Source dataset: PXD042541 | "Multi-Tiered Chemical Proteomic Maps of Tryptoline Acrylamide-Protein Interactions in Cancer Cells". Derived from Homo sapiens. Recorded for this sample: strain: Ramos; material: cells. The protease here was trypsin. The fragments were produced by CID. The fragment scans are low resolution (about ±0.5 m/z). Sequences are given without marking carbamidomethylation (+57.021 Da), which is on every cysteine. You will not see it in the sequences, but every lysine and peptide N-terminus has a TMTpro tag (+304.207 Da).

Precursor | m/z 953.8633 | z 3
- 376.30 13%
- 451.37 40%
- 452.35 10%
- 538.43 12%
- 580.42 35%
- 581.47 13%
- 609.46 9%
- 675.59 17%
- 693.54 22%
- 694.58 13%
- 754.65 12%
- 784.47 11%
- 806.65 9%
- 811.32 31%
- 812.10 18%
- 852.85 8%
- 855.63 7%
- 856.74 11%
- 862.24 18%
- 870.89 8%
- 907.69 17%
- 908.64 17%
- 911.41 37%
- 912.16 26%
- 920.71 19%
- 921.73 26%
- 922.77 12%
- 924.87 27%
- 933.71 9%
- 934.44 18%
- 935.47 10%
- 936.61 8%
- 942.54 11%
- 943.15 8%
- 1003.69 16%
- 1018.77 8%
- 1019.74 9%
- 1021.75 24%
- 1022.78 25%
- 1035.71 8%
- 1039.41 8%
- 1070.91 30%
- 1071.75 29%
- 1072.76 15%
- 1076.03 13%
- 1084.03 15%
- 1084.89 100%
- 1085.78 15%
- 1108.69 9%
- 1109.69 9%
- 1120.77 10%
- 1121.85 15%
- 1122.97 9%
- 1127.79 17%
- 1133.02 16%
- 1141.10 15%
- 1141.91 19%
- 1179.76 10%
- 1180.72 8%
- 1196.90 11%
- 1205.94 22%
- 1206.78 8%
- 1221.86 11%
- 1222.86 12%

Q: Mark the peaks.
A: b1 at 376.30, y1 at 451.37, y1+i at 452.35, y2 at 580.42, y2+i at 581.47, b12-H2O(2+) or y3-H2O at 675.59, y3 at 693.54, y3+i at 694.58, b14-H2O(2+) at 754.65, y4 at 806.65, b15-H2O(2+) at 811.32, y5 at 920.71, y6-H2O at 1003.69, b19-H2O(2+) at 1018.77, y6 at 1021.75, b9 at 1108.69, y7 at 1120.77, b10 at 1179.76, b10+i at 1180.72, y8 at 1221.86

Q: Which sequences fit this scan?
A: APSAGSDFAATSGTLTVTNLLEK (very high)

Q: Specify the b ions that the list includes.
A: b1, b9 and b10.

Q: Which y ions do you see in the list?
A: y1, y2, y3, y4, y5, y6, y7 and y8.